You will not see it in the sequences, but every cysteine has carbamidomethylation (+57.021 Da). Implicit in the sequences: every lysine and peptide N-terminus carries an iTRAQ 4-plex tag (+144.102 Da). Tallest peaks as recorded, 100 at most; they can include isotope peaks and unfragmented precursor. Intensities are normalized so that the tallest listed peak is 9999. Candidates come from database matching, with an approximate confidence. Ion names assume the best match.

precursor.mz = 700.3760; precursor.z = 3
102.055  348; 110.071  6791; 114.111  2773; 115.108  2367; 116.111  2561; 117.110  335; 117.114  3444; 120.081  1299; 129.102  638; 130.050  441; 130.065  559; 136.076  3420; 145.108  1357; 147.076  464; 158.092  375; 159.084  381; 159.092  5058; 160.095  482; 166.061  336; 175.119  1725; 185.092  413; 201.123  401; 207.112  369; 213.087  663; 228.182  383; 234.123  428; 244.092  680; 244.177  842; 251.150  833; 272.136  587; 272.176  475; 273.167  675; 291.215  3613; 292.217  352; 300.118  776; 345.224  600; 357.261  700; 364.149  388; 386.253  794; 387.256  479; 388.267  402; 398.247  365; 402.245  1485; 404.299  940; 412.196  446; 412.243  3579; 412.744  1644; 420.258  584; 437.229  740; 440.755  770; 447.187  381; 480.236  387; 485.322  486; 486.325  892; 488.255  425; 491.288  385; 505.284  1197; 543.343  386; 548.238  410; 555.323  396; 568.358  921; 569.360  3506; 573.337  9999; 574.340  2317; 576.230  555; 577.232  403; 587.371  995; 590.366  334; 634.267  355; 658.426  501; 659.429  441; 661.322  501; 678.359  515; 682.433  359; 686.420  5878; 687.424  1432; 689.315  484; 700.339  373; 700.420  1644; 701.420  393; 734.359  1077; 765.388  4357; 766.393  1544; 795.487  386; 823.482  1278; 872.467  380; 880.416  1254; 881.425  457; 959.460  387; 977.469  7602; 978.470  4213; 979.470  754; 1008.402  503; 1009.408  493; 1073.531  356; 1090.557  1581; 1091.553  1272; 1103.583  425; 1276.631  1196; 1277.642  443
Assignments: y1 at 175.119, y3 at 402.245, y5 at 678.359, y6 at 765.388, y7 at 880.416, y8 at 977.469, y9 at 1090.557, y10 at 1276.631, b1 at 244.177, b2 at 357.261, b4 at 573.337, b5 at 686.420, b6 at 823.482, b6^2 at 412.243, b7^2 at 505.284, y1-NH3 at 158.092, y2-NH3 at 272.136, y8-H2O at 959.460, y8-H2O^2 at 480.236, y9-NH3 at 1073.531, b4-H2O at 555.323, a5 at 658.426, a6 at 795.487, int PD-CO at 185.092, int PD at 213.087, int IH at 251.150, int PDS at 300.118, int SFE at 364.149, int IHW at 437.229, int PDSF at 447.187, int PDSFE at 576.230, int PDSFEI at 689.315, E immonium at 102.055, H immonium at 110.071, F immonium at 120.081, W immonium at 159.092, intact tag at 145.108, reporter ion at 114.111, reporter ion at 115.108, reporter ion at 116.111, reporter ion at 117.110, reporter ion at 117.114, W immonium 13C at 160.095, b6^2 13C at 412.744, b4 13C at 574.340, int PDSFE 13C at 577.232, a5 13C at 659.429, b5 13C at 687.424, y6 13C at 766.393, y7 13C at 881.425, y8 13C at 978.470, y8 13C2 at 979.470, y9 13C at 1091.553, y10 13C at 1277.642
Sequence: VITDIHWLPDSFEINR
How sure: firm, 99%
Alternatives: n/a
Calculated mass: 2098.0969 Da
Error: +4.4 ppm
Backbone bonds with an ion: 12 of 15
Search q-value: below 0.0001

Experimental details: The biological source of the sample is Mus musculus. The proteins underwent trypsin digestion. The instrument in this experiment was Q Exactive.